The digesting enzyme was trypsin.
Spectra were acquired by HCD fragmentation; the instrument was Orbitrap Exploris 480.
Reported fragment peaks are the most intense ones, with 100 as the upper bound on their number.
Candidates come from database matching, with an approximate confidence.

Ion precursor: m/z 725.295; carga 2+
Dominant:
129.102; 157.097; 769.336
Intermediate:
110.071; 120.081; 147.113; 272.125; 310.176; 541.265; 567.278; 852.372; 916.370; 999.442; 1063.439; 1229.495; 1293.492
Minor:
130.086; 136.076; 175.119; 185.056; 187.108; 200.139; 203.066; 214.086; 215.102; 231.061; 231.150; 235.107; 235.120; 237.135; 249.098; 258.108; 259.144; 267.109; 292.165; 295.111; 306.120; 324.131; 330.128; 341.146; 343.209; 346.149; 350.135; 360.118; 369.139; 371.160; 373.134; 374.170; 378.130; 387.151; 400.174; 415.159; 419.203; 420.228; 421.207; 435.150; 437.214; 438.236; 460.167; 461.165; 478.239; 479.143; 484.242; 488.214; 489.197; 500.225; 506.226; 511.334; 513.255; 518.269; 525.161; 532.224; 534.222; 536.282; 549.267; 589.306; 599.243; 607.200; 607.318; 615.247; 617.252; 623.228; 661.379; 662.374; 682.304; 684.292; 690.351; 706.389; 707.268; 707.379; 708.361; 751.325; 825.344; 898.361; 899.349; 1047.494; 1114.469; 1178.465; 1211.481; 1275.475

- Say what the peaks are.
  F immonium (120.081), a2 (129.102), y1-NH3 (130.086), Y immonium (136.076), y1 (147.113), b2 (157.097), internal SD-H2O (185.056), internal VD-CO (187.108), internal SD (203.066), internal VD (215.102), internal DD (231.061), internal EQ (258.108), b3 (272.125), y2-H2O (292.165), internal FM[+15.9949] (295.111), y2 (310.176), internal VDD (330.128), b4-H2O (369.139), internal DEQ (373.134), internal DDF (378.130), b4 (387.151), y3-H2O (420.228), y3-NH3 (421.207), y3 (438.236), internal SDEQ (460.167), internal M[+15.9949]SDE (479.143), y8-CH4SO²⁺ (500.225), a5 (506.226), internal DDFM[+15.9949] (525.161), y8²⁺ (532.224), b5 (534.222), y4-H2O (549.267), y4 (567.278), b6-CH4SO (617.252), y5 (682.304), y6-H2O (751.325), y6 (769.336), y7-CH4SO (852.372), y7-H2O (898.361), y7-NH3 (899.349), y7 (916.370), y8-CH4SO (999.442), y8 (1063.439), y9-CH4SO (1114.469), y9 (1178.465), y10-CH4SO (1229.495), y10-H2O (1275.475), y10 (1293.492)

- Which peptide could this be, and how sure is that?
  GVDDFM[+15.9949]SDEQYK - 0.99

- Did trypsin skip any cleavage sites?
  None were missed.

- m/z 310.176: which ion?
  The m/z 310.176 peak is y2, meaning the last 2 residues (YK), charge 1+.